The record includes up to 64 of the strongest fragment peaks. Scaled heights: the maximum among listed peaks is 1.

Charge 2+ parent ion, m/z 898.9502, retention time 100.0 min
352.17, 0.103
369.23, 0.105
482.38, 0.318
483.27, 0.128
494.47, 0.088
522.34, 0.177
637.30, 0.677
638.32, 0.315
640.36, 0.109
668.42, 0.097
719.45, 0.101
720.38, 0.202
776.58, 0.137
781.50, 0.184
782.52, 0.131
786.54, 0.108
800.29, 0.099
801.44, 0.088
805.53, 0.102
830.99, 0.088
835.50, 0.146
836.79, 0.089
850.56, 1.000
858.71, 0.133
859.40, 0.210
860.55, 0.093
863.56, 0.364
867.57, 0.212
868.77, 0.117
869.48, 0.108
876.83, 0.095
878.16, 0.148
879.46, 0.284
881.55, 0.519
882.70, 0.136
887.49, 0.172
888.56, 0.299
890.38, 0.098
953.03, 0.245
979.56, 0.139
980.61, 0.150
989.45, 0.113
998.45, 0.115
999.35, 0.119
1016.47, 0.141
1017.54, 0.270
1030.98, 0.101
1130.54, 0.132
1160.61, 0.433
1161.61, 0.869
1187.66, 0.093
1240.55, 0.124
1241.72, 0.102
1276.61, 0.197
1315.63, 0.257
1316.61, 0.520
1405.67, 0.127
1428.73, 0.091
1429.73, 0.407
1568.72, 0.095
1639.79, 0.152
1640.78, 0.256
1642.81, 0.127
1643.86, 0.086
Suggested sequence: (+229.16)-YEDYSELGELPPR - 99%
Theoretical neutral mass: 1795.8831 Da | Precursor error: +1.5 ppm | Explained intensity: 29% | Cleavages seen: 8 of 12 | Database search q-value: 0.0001 | Organism: Homo sapiens | Precursor neutral mass: 1795.886 Da | Residues whose order the peaks leave open: Y1-E2, G8-E9, P11-R13
Peak labels:
m/z 369.23: y3
m/z 482.38: y4
m/z 483.27: y4+i
m/z 522.34: b2
m/z 637.30: b3
m/z 638.32: b3+i
m/z 668.42: y6
m/z 781.50: y7
m/z 800.29: b4
m/z 859.40: a5
m/z 869.48: b5-H2O
m/z 887.49: b5
m/z 979.56: y9-H2O
m/z 998.45: b6-H2O
m/z 1016.47: b6
m/z 1160.61: y10
m/z 1315.63: b9
m/z 1428.73: b10

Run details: Source organism: Homo sapiens. Conditions of this sample: run type: fraction series; strain: Jurkat; material: cells; health: T-cell acute lymphoblastic leukemia cell line; time: 4 hours; tmt channels: vehicle (DMSO) x3, ALV1 1 µM, ALV2 1 µM; fraction: 8. Enzyme used for proteolysis: trypsin. Acquisition: CID on Orbitrap Fusion Lumos. Expect fragment mass errors of up to 0.5 m/z.